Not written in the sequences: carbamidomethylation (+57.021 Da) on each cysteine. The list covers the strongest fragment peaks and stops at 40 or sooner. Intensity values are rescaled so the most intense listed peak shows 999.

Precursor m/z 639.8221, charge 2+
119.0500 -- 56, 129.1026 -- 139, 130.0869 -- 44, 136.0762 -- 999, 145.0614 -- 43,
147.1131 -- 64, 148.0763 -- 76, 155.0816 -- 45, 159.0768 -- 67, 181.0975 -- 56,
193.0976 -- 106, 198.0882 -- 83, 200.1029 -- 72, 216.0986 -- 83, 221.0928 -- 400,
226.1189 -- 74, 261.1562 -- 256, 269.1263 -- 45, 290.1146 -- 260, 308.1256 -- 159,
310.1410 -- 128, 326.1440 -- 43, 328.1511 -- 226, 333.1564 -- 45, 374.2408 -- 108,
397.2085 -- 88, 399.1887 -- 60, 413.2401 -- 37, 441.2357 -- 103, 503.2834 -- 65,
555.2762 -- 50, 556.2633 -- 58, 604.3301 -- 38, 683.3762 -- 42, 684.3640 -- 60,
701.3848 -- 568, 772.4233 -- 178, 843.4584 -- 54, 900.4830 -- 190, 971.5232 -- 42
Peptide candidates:
1) YGSAGAAPTELNK (confident, 99%)
Elemental formula: C55H87N15O20
Calculated monoisotopic mass: 1277.6252 Da
Explained intensity: 88%
Bond coverage: 11 of 12
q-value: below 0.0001
Protein: BIG2 domain-containing protein (HMPREF9195_01118, A0AA87TEW6)
Position in protein: 477-489
Observed mass: 1277.630 Da
Peak assignments: 129.1026 is y1-H2O, 130.0869 is y1-NH3, 136.0762 is Y immonium, 145.0614 is int GS, 147.1131 is y1, 159.0768 is int SA, 193.0976 is a2, 198.0882 is int GSA-H2O, 200.1029 is int AGA, 216.0986 is int GSA, 221.0928 is b2, 261.1562 is y2, 290.1146 is b3-H2O, 308.1256 is b3, 310.1410 is int PTE-H2O, 328.1511 is int PTE, 374.2408 is y3, 399.1887 is int APTE, 441.2357 is int PTEL, 503.2834 is y4, 555.2762 is int PTELN, 604.3301 is y5, 683.3762 is y6-H2O, 684.3640 is y6-NH3, 701.3848 is y6, 772.4233 is y7, 843.4584 is y8, 900.4830 is y9, 971.5232 is y10

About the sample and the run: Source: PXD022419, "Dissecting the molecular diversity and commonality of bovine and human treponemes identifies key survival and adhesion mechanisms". Sample conditions: material: cell pellet. Proteolysis: trypsin. Acquired on Q Exactive.